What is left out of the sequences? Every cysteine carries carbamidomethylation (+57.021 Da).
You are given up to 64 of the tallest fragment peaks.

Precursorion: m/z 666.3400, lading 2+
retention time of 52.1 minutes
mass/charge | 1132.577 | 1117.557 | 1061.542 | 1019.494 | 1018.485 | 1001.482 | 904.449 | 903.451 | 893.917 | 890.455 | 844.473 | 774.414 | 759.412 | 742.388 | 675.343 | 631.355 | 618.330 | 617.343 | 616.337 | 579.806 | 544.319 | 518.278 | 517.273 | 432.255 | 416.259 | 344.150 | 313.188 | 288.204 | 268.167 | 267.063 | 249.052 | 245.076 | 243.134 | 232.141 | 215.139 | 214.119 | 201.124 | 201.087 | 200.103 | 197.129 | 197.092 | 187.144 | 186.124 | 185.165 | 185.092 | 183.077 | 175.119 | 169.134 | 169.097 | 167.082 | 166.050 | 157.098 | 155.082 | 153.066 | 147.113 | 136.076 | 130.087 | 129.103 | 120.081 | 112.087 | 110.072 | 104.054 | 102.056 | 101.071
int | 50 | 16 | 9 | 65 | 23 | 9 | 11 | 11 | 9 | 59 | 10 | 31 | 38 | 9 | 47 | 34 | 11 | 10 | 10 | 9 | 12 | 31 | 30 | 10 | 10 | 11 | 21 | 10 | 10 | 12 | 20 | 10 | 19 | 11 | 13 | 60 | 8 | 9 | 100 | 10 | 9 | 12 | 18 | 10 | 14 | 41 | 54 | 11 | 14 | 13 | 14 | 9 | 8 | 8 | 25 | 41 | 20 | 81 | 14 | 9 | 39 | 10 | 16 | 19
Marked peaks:
ion	m/z
y1	175.119
y2	288.204
y3	416.259
y4	544.319
y5	631.355
y6	759.412
y7	890.455
y8	1019.494
y9	1132.577
b2	200.103
b3	313.188
y6-NH3	742.388
y8-H2O	1001.482
b2-NH3	183.077
immonium Q	101.071
immonium E	102.056
immonium M	104.054
immonium R-NH3	112.087
Hits:
1) AQLEMQSQQLR (very high, 99%)
PTMs: none | Formula: C54H94N18O19S | Precursor mass error: -0.7 ppm

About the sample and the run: Taxonomy: Homo sapiens. Conditions of this sample: material: colon mucosa biopsy (sigmoid); clinical group: ulcerative colitis (non-inflamed tissue); method: nanoLC C18, Q Exactive Plus, positive DDA, label-free. The proteins underwent trypsin digestion. Fragmentation method: HCD.